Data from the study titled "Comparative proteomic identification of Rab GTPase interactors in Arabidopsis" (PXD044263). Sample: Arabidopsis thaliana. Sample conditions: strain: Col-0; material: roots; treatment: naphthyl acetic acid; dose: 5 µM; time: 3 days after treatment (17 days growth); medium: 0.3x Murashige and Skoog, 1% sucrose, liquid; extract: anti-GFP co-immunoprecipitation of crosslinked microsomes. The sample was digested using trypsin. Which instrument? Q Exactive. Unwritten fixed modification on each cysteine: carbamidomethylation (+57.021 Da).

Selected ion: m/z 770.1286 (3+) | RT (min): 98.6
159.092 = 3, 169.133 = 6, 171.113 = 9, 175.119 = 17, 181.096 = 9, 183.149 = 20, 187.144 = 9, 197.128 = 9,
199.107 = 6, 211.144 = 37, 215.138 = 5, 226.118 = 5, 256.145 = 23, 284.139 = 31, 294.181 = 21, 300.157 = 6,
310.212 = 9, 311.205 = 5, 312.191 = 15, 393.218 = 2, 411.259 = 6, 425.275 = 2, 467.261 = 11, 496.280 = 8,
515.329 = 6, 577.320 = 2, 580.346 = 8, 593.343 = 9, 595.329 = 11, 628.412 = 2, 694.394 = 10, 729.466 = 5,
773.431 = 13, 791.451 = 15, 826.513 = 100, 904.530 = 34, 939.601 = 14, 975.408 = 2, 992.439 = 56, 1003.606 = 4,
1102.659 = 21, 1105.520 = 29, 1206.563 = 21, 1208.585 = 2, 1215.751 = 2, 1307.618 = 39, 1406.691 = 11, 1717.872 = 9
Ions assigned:
175.119 y1
515.329 y4
628.412 y5
729.466 y6
826.513 y7
939.601 y8
1102.659 y9
1215.751 y10
171.113 b2
300.157 b3
496.280 b5-H2O
226.118 int. PAG
294.181 int. TLP-H2O
312.191 int. TLP
425.275 int. LTLP
467.261 int. PAGIQ
580.346 int. PAGIQI
Proposed sequence: LGELTLPAGIQIYLPTILVQR, almost certain
Modifications: none; Elemental formula: C108H182N26O29; Calculated monoisotopic mass: 2307.3566 Da; Bond coverage: 10 of 20; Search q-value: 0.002; Precursor neutral mass: 2307.364 Da